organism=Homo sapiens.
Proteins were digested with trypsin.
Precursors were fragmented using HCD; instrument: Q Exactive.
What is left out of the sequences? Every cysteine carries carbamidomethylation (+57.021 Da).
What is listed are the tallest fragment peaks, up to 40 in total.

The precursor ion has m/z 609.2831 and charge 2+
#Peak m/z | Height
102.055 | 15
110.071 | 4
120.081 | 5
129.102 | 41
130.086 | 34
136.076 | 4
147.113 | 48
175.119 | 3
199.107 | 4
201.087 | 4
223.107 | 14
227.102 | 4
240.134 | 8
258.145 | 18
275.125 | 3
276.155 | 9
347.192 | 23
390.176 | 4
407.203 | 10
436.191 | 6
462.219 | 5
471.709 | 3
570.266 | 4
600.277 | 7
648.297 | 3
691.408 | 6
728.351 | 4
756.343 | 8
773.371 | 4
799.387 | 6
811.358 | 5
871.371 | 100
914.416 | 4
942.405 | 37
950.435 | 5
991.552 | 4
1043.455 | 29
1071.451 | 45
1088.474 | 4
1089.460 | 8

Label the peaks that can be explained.
102.06: immonium E
129.10: y1-18
130.09: y1-17
136.08: immonium Y
147.11: y1
201.09: internal-AE
223.11: a2
258.15: y2-18
276.16: y2
347.19: y3
390.18: b3-17
407.20: b3
436.19: b6^2+
462.22: y4
471.71: b7^2+
570.27: b4
600.28: precursor-18^2+
648.30: y5
728.35: a5
756.34: b5
811.36: y6
871.37: b6
914.42: a7
942.41: b7
950.44: y7-17
1043.46: a8
1071.45: b8

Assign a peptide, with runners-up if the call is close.
SYRYWDAEK [0.99]